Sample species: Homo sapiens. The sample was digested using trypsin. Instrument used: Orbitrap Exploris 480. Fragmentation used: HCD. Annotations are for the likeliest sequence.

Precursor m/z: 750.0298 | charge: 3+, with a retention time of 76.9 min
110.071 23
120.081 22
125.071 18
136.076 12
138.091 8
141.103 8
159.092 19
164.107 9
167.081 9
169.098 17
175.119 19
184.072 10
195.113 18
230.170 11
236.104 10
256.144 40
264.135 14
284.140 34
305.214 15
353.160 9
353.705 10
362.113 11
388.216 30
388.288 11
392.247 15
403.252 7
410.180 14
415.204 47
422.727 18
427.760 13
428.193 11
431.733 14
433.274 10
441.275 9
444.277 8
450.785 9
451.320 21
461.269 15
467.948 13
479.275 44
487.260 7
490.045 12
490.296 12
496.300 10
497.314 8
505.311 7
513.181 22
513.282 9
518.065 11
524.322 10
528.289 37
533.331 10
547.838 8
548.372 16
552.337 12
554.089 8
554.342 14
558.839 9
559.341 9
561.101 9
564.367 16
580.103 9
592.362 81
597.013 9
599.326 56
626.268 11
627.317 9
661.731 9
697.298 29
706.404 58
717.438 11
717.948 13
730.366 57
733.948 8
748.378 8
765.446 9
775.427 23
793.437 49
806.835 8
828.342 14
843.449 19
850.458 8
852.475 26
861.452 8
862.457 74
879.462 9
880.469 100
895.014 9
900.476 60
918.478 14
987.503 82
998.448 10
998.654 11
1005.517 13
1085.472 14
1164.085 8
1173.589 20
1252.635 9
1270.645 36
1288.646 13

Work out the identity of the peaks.
y1 +R	175.119
y4 +GNS(+79.97)	513.181
y5 +L	626.268
y6 +A	697.298
y7 +M	828.342
y9 +GL	998.448
y10 +S	1085.472
b1 +(+304.21)-S	392.247
b2 +S	479.275
b3 +L	592.362
b4 +N	706.404
b5 +S	793.437
b6 +S	880.469
y4-H3PO4	415.204
y5-H3PO4	528.289
y6-H3PO4	599.326
y7-H3PO4	730.366
y8-H3PO4	843.449
y9-H3PO4	900.476
y10-H3PO4	987.503
y11-H3PO4	1173.589
y12-H3PO4	1270.645
b2-H2O	461.269
b5-H2O	775.427
b6-H2O	862.457
a3	564.367
a5	765.446
a6	852.475
PW-CO internal	256.144
PW internal	284.140
PWSG internal	428.193
imm W	159.092
whole tag	305.214

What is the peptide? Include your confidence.
(+304.21)-SSLNSSPWSGLMALGNS(+79.97)R
P(correct): 99%

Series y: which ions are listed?
y1, y4, y5, y6, y7, y9 and y10.

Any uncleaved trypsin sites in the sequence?
No missed cleavages.